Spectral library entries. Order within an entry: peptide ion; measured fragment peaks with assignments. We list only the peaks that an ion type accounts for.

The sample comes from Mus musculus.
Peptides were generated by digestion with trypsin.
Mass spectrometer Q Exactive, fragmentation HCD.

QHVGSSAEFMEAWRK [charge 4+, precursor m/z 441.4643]
• 129.102 0.371 "y1-H2O"
• 130.086 0.404 "y1-NH3"
• 147.113 0.732 "y1"
• 159.092 0.981 "immonium W"
• 248.113 0.254 "b2-H2O"
• 249.098 0.787 "b2-NH3"
• 405.189 0.223 "b4-NH3"
• 410.710 0.361 "y6++"
• 484.243 0.566 "y7++"
• 489.293 0.260 "y3"
• 539.763 0.544 "y8-H2O++"
• 548.760 0.324 "y8++"
• 560.331 0.631 "y4"
• 689.370 1.000 "y5"
• 820.416 0.520 "y6"
P(correct): 99%

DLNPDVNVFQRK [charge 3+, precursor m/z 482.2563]
• 120.081 0.271 "immonium F"
• 129.102 0.089 "y1-H2O"
• 130.086 0.054 "y1-NH3"
• 147.113 0.083 "y1"
• 185.093 0.059 "int. PD-CO"
• 201.123 1.000 "a2"
• 212.104 0.063 "int. NP"
• 213.087 0.219 "int. PD"
• 214.118 0.027 "int. VN"
• 228.134 0.049 "int. LN"
• 229.118 0.161 "b2"
• 303.214 0.030 "y2"
• 312.155 0.056 "int. PDV"
• 327.129 0.028 "int. NPD"
• 396.229 0.029 "y6++"
• 426.200 0.053 "int. NPDV"
• 431.271 0.045 "y3"
• 445.763 0.063 "y7++"
• 503.277 0.035 "y8++"
• 543.290 0.046 "y9-NH3++"
• 551.804 0.370 "y9++"
• 578.340 0.170 "y4"
• 600.310 0.046 "y10-NH3++"
• 608.825 0.106 "y10++"
• 677.410 0.063 "y5"
• 774.427 0.027 "y6-NH3"
• 791.451 0.170 "y6"
• 890.524 0.084 "y7"
• 1005.553 0.063 "y8"
P(correct): 99%

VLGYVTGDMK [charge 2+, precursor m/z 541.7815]
• 84.081 0.178 "immonium K-NH3"
• 86.097 1.000 "immonium L/I"
• 88.040 0.056 "immonium D"
• 101.107 0.044 "immonium K"
• 104.053 0.073 "immonium M"
• 129.103 0.184 "y1-H2O"
• 130.086 0.112 "y1-NH3"
• 136.075 0.295 "immonium Y"
• 143.118 0.045 "int. LG-CO"
• 147.112 0.234 "y1"
• 171.113 0.039 "int. LG"
• 185.165 0.588 "a2"
• 201.123 0.074 "int. VT"
• 213.160 0.204 "b2"
• 270.181 0.049 "b3"
• 278.153 0.119 "y2"
• 320.161 0.043 "int. GYV"
• 450.197 0.057 "y4"
• 551.250 0.112 "y5"
• 650.314 0.094 "y6"
• 813.374 0.046 "y7"
• 870.402 0.331 "y8"
• 983.475 0.051 "y9"
P(correct): 99%

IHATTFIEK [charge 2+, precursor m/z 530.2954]
• 84.045 0.126 "immonium E-H2O"
• 84.081 0.343 "immonium K-NH3"
• 86.097 1.000 "immonium L/I"
• 102.055 0.196 "immonium E"
• 110.071 0.477 "immonium H"
• 120.081 0.411 "immonium F"
• 129.102 0.323 "y1-H2O"
• 130.086 0.236 "y1-NH3"
• 147.113 0.487 "y1"
• 223.155 0.146 "a2"
• 251.150 0.656 "b2"
• 258.145 0.150 "y2-H2O"
• 276.156 0.097 "y2"
• 322.187 0.101 "b3"
• 473.754 0.667 "y8++"
• 671.349 0.096 "b6"
• 809.441 0.423 "y7"
P(correct): 99%